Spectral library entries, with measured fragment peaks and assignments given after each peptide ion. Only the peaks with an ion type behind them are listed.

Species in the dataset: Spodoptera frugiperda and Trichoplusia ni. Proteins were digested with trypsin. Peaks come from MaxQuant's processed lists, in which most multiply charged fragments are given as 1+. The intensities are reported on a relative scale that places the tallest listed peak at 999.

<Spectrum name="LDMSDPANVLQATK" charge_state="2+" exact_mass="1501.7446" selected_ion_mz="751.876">
<ms2>
<ion mz="129.102" intensity="169" ion="y1-H2O"/>
<ion mz="130.086" intensity="107" ion="y1-NH3"/>
<ion mz="147.113" intensity="203" ion="y1"/>
<ion mz="201.124" intensity="284" ion="a2"/>
<ion mz="219.080" intensity="236" ion="internal MS"/>
<ion mz="229.118" intensity="583" ion="b2"/>
<ion mz="247.075" intensity="116" ion="internal DM"/>
<ion mz="248.161" intensity="106" ion="y2"/>
<ion mz="283.140" intensity="200" ion="internal PAN"/>
<ion mz="316.096" intensity="165" ion="internal DMS-H2O"/>
<ion mz="319.198" intensity="203" ion="y3"/>
<ion mz="334.106" intensity="161" ion="internal DMS"/>
<ion mz="382.209" intensity="249" ion="internal PANV"/>
<ion mz="430.229" intensity="97" ion="y4-NH3"/>
<ion mz="447.257" intensity="197" ion="y4"/>
<ion mz="495.293" intensity="112" ion="internal PANVL"/>
<ion mz="560.342" intensity="270" ion="y5"/>
<ion mz="623.351" intensity="228" ion="internal PANVLQ"/>
<ion mz="773.453" intensity="134" ion="y7"/>
<ion mz="844.491" intensity="103" ion="y8"/>
<ion mz="941.542" intensity="999" ion="y9"/>
<ion mz="1056.570" intensity="112" ion="y10"/>
<ion mz="1143.604" intensity="164" ion="y11"/>
</ms2>
</Spectrum>
Confidence in the match: secure, 99%